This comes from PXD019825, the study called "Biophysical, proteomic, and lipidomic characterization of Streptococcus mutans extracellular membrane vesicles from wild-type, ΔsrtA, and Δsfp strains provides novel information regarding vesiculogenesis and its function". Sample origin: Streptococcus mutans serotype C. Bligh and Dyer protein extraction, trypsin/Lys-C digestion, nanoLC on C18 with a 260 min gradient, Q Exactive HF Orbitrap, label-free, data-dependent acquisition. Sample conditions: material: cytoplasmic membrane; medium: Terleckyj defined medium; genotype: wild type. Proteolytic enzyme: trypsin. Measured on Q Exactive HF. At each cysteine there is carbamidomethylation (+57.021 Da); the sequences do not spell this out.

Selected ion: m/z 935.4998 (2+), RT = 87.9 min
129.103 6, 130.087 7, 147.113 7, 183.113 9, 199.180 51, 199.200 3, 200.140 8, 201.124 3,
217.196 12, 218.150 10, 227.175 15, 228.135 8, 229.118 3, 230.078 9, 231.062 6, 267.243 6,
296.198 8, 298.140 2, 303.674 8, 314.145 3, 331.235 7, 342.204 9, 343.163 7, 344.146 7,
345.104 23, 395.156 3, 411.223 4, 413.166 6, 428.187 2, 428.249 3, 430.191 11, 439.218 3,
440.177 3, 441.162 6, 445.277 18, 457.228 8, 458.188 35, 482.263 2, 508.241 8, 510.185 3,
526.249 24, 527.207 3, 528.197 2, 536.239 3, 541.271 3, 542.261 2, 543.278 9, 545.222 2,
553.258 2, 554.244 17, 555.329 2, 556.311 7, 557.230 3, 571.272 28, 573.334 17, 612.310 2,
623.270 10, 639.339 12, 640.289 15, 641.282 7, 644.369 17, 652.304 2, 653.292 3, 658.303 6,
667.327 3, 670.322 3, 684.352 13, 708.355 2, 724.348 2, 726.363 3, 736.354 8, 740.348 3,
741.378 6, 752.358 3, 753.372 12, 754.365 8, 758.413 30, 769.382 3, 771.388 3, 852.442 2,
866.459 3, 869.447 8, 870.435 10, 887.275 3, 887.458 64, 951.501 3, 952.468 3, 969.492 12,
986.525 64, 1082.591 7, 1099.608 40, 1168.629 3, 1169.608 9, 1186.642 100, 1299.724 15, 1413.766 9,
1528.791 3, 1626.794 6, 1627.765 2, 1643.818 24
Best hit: IIDDNLSLVENAQNLAK
Est. probability: 99%
Alternatives: nothing close
Theoretical neutral mass: 1868.9844 Da | Mass error: +0.4 ppm | Share of listed intensity explained: 78% | Protein match: Peptidase O (pepO, Q8KSS9) | Position in protein: 395-411 | Species: Streptococcus mutans | Residues whose order the peaks leave open: none
Ion assignments:
* 129.103 = y1-H2O
* 130.087 = y1-NH3
* 147.113 = y1
* 199.180 = a2
* 200.140 = y2-H2O
* 201.124 = y2-NH3
* 218.150 = y2
* 227.175 = b2
* 228.135 = internal NL
* 229.118 = internal ID
* 230.078 = internal DN
* 231.062 = internal DD
* 314.145 = internal NAQ
* 331.235 = y3
* 342.204 = b3
* 343.163 = internal DNL
* 344.146 = internal IDD
* 345.104 = internal DDN
* 428.187 = internal NAQN
* 428.249 = y4-NH3
* 430.191 = internal DNLS
* 439.218 = b4-H2O
* 445.277 = y4
* 457.228 = b4
* 458.188 = internal IDDN
* 543.278 = a5
* 553.258 = b5-H2O
* 554.244 = b5-NH3
* 556.311 = y5-NH3
* 571.272 = b5
* 573.334 = y5
* 644.369 = y6
* 667.327 = b6-NH3
* 684.352 = b6
* 753.372 = b7-H2O
* 754.365 = b7-NH3
* 758.413 = y7
* 771.388 = b7
* 866.459 = b8-H2O
* 869.447 = y8-H2O
* 870.435 = y8-NH3
* 887.458 = y8
* 969.492 = y9-NH3
* 986.525 = y9
* 1082.591 = y10-NH3
* 1099.608 = y10
* 1168.629 = y11-H2O
* 1169.608 = y11-NH3
* 1186.642 = y11
* 1299.724 = y12
* 1413.766 = y13
* 1528.791 = y14
* 1626.794 = y15-NH3
* 1643.818 = y15